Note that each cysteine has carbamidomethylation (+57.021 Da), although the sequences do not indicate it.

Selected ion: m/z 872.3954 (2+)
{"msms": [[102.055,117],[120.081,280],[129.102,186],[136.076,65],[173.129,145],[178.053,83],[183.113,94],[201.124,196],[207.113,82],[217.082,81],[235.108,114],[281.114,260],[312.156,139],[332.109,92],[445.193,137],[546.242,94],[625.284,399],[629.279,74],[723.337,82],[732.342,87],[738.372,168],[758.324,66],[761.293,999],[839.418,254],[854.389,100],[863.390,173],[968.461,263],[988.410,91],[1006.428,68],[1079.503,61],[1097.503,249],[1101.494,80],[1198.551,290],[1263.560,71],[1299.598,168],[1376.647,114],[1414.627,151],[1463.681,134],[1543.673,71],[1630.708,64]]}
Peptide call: LSEDTTEETLKESFD, probability 99%
Molecular formula: C73H114N16O33 | Bond coverage: 12 of 14 | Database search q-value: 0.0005 | Species: Homo sapiens | Order not shown by the fragments: K11-E12, F14-D15
Interpreted peaks: {"y5": 625.284, "y10": 1198.551, "imm. F": 120.081, "y8": 968.461, "y2": 281.114, "y7": 839.418, "y9": 1097.503, "b2": 201.124, "prec-H2O^2": 863.390, "y11": 1299.598, "y6": 738.372, "y12": 1414.627, "a2": 173.129, "b3-H2O": 312.156, "b4": 445.193, "b13": 1463.681, "imm. E": 102.055, "int. SF": 235.108, "b12": 1376.647, "b5": 546.242, "b2-H2O": 183.113, "int. SED": 332.109, "b9-H2O": 988.410, "b13^2": 732.342, "int. SF-CO": 207.113, "b13-H2O^2": 723.337, "int. SE": 217.082, "b10-H2O": 1101.494, "b6-H2O": 629.279, "y13": 1543.673, "b9": 1006.428, "b7-H2O": 758.324, "y14": 1630.708}

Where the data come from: Organism: Homo sapiens. Human ileum-derived organoids with doxycycline-inducible NEUROG3 were differentiated into enteroendocrine cells to study prohormone processing. CRISPR-Cas9 knockouts of hormone-processing proteases (PCSK1, PCSK2, PCSK1/PCSK2, CPE, CPB1 and others) were compared with parental and wild-type sibling clones by peptidomics of intracellular lysates and stimulated secretomes, in technical triplicates. Sample details: genotype: wild type. The analysis was done without digesting the sample with a protease. The measurements were made on Orbitrap Exploris 480.